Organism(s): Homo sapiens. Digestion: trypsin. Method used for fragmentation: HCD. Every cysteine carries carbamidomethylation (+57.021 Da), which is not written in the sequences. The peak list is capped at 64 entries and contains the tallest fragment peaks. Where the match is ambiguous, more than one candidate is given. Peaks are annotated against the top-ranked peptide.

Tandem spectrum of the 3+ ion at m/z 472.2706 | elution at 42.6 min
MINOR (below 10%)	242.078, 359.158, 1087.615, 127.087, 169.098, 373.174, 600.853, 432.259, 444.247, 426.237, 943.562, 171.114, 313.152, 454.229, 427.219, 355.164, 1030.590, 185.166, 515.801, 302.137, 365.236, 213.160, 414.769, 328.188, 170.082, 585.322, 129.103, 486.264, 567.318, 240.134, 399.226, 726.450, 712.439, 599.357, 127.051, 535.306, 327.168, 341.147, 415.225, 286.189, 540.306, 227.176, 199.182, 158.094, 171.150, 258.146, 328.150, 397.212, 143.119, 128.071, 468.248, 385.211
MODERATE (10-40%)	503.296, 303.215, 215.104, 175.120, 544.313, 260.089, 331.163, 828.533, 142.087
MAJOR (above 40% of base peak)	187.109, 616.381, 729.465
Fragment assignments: 175.120 is y1 | 303.215 is y2 | 432.259 is y3 | 503.296 is y4 | 616.381 is y5 | 729.465 is y6 | 365.236 is y6^2 | 828.533 is y7 | 414.769 is y7^2 | 943.562 is y8 | 1030.590 is y9 | 515.801 is y9^2 | 1087.615 is y10 | 544.313 is y10^2 | 600.853 is y11^2 | 215.104 is b2 | 328.188 is b3 | 385.211 is b4 | 158.094 is y1-17 | 286.189 is y2-17 | 599.357 is y5-17 | 712.439 is y6-17 | 535.306 is y10-18^2 | 454.229 is b5-18 | 187.109 is a2 | 143.119 is internal IG-28 | 171.114 is internal IG | 185.166 is internal VI-28 | 199.182 is internal LL-28 | 213.160 is internal VI | 227.176 is internal LL | 240.134 is internal EK-18 | 242.078 is internal GSD-18 | 258.146 is internal EK | 260.089 is internal GSD | 302.137 is internal SDV | 359.158 is internal GSDV | 373.174 is internal IGSD
Candidates, best first:
  DVIGSDVLLAEKR (99%)
Modifications: none
Intensity explained: 82%
Bonds covered: 11 of 12
Protein: TBC1 domain family member 25 (TBC1D25, Q3MII6)
Protein positions: 143-155
Organism: Homo sapiens